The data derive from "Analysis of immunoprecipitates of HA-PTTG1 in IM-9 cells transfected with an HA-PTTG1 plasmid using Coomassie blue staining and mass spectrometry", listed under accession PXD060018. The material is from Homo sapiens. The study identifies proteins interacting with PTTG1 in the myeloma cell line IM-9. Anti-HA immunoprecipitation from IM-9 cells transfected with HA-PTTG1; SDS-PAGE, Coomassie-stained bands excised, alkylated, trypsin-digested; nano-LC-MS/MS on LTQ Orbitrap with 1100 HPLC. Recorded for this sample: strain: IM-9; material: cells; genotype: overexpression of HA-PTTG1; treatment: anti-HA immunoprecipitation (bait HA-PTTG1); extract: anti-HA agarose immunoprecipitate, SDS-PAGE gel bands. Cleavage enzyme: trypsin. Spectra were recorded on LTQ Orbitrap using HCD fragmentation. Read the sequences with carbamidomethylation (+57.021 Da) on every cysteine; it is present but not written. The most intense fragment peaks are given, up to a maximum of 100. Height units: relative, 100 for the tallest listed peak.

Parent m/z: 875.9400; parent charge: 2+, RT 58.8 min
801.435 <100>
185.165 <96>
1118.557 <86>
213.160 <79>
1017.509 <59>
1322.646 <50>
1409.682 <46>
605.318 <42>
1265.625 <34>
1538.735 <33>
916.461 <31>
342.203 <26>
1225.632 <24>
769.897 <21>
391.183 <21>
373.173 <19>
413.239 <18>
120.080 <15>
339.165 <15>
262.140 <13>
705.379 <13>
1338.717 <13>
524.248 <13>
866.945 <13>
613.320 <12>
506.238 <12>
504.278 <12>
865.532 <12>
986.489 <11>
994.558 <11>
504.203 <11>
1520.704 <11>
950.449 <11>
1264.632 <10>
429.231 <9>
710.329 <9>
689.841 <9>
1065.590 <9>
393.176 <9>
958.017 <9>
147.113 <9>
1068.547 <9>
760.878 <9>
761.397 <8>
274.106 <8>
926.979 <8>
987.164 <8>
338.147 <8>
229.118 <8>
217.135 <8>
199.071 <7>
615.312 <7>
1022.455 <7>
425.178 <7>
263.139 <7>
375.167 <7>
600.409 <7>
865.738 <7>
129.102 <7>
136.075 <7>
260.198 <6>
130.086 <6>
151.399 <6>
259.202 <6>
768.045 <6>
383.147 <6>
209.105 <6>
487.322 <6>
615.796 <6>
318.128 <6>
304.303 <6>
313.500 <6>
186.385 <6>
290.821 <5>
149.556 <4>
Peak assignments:
- 147.113: y_1 +K
- 262.140: y_2 +N[+0.9840]
- 391.183: y_3 +E
- 605.318: y_5 +TI
- 801.435: y_7 +PV
- 916.461: y_8 +D
- 1017.509: y_9 +T
- 1118.557: y_10 +T
- 1265.625: y_11 +F
- 1322.646: y_12 +G
- 1409.682: y_13 +S
- 213.160: b_2 +LV
- 342.203: b_3 +E
- 429.231: b_4 +S
- 950.449: b_9
- 129.102: y_1-H2O
- 130.086: y_1-NH3
- 373.173: y_3-H2O
- 1520.704: y_14-H2O
- 615.312: b_6-H2O
- 185.165: a_2
- 229.118: int(VE)
- 318.128: int(TTD)
- 393.176: int(SGFT)
- 120.080: imm F
Sequence: LVESGFTTDPVTIEN[+0.9840]K - 0.99
Molecular formula: C77H123N17O29 | Share of listed intensity explained: 62% | Bond coverage: 12 of 15